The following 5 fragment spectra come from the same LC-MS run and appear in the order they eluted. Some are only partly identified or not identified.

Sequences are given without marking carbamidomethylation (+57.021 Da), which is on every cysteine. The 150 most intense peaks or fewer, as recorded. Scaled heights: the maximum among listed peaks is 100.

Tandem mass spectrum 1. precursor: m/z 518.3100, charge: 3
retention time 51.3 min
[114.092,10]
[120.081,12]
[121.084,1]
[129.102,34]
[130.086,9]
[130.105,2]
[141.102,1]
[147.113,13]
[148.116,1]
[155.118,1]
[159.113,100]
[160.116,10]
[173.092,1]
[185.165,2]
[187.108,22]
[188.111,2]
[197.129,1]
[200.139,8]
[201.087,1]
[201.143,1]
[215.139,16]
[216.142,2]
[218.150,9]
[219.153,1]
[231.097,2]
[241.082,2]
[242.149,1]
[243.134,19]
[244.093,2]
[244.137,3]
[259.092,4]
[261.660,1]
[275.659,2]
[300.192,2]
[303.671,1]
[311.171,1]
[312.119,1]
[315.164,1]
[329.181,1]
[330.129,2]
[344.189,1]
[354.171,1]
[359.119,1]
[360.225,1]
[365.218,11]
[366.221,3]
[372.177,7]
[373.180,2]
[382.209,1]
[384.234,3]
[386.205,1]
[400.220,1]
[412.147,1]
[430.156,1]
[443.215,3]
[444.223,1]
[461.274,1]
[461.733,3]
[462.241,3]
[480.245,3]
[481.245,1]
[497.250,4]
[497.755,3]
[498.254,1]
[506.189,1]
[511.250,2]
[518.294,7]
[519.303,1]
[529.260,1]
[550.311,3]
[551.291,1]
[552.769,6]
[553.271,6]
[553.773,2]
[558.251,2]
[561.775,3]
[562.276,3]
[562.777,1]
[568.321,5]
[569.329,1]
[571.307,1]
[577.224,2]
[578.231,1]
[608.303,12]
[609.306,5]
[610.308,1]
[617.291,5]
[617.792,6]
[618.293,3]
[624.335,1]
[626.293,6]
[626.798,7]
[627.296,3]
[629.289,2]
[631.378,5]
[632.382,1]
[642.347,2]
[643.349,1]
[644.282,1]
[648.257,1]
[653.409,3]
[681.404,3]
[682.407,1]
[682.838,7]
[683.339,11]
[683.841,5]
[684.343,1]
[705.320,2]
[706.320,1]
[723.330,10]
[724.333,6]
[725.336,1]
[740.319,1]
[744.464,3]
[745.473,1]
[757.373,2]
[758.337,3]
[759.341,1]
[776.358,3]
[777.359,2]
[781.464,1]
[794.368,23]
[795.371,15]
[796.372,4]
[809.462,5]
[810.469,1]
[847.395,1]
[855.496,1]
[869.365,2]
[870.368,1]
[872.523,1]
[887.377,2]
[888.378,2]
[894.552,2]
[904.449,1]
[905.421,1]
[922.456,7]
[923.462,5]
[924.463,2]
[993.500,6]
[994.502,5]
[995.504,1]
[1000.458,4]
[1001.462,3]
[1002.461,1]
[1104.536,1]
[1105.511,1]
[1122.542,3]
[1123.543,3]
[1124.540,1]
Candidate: RLNPSIQIIGTGGVK, probability 90%
Peak annotations: 147.113: y1 | 360.225: y4 | 461.274: y5 | 631.378: y7 | 744.464: y8 | 872.523: y9 | 384.234: b3 | 568.321: b5 | 681.404: b6 | 809.462: b7 | 129.102: y1-H2O | 130.086: y1-NH3 | 855.496: y9-NH3 | 550.311: b5-H2O | 551.291: b5-NH3 | 275.659: b5-H2O²⁺ | 653.409: a6 | 781.464: a7 | 130.105: y1-H2O 13C | 148.116: y1 13C | 569.329: b5 13C | 632.382: y7 13C | 682.407: b6 13C | 745.473: y8 13C | 810.469: b7 13C
Likely co-fragmented peptide: SVLEEAKADGADFAK [z=3] - 187.108: b2 | 218.150: y2 | 300.192: b3 | 365.218: y3 | 480.245: y4 | 608.303: y6 | 723.330: y7 | 794.368: y8 | 993.500: y10 | 1122.542: y11

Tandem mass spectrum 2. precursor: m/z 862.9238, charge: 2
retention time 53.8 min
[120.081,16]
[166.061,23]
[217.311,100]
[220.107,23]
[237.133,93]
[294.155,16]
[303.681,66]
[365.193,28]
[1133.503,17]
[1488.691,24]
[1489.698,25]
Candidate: VHGAVQYFDASGFQAK, probability 60% or anything else, probability 40%
Peak annotations: 1488.691: y14 | 237.133: b2 | 294.155: b3 | 365.193: b4 | 1489.698: b14-H2O | 120.081: F immonium

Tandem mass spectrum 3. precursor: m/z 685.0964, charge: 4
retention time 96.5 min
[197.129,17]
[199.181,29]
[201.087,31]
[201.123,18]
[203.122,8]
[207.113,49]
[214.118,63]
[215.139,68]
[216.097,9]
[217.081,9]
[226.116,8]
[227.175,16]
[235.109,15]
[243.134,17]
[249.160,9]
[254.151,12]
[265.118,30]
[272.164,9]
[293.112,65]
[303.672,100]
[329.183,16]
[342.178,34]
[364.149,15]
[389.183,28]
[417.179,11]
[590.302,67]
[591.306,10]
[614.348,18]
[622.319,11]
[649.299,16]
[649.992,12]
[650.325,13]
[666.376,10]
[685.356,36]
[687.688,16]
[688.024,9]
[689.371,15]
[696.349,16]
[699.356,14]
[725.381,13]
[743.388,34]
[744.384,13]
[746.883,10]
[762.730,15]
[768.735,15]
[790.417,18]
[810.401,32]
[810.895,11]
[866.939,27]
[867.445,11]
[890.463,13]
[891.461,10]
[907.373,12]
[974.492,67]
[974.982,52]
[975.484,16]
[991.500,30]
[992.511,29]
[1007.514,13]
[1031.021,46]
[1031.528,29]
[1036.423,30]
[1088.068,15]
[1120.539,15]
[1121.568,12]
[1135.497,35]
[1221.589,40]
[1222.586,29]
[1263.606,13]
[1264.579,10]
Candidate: EAAYEILSQLLDKKVEEECGPSTK, probability 99%
Peak annotations: 649.299: y6 | 907.373: y8 | 1036.423: y9 | 1135.497: y10 | 1263.606: y11 | 696.349: y12²⁺ | 810.401: y14²⁺ | 866.939: y15²⁺ | 974.492: y17²⁺ | 649.992: y17³⁺ | 1031.021: y18²⁺ | 687.688: y18³⁺ | 725.381: y19³⁺ | 201.087: b2 | 417.179: b4-H2O | 329.183: int. LSQ | 364.149: int. AYE | 650.325: y17³⁺ 13C | 688.024: y18³⁺ 13C | 867.445: y15²⁺ 13C | 1031.528: y18²⁺ 13C

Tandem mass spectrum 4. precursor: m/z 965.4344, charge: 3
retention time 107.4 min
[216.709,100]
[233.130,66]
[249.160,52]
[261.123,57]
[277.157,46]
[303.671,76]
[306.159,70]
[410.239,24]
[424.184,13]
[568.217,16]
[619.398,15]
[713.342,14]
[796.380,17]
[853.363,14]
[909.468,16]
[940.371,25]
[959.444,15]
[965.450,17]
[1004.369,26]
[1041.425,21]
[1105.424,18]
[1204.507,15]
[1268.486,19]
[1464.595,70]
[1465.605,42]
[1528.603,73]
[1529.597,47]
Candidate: IYYPAAGLSTDTIPYYTSAYDM(ox)DMR, probability 85% or anything else, probability 15%
Peak annotations: 306.159: y2 | 568.217: y4 | 1004.369: y8 | 1105.424: y9 | 1268.486: y10 | 1528.603: y12 | 277.157: b2 | 1041.425: y9-CH4SO | 1464.595: y12-CH4SO | 249.160: a2 | 959.444: p-H2O³⁺ | 410.239: int. PAAGL | 424.184: int. YYP | 1465.605: y12-CH4SO 13C | 1529.597: y12 13C

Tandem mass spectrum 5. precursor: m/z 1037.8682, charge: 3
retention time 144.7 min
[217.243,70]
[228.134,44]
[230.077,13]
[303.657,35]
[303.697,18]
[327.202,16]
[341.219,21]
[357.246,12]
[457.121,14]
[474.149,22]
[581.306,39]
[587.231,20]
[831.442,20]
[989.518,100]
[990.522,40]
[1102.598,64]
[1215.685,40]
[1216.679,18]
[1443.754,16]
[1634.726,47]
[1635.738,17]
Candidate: DNDELINVLLTNGQEDIIIGTHLGYSVR, probability 90%
Peak annotations: 581.306: y5 | 831.442: y7 | 989.518: y9 | 1102.598: y10 | 1215.685: y11 | 230.077: b2 | 474.149: b4 | 587.231: b5 | 457.121: b4-NH3 | 228.134: int. IN | 327.202: int. INV | 341.219: int. LIN | 990.522: y9 13C | 1216.679: y11 13C

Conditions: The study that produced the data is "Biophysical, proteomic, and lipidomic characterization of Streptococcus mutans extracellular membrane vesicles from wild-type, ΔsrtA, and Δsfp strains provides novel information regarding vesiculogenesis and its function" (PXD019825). Derived from Streptococcus mutans serotype C. Sample conditions: material: cytoplasmic membrane; medium: Terleckyj defined medium; genotype: wild type. The proteins had been digested by trypsin. MS used: Q Exactive HF.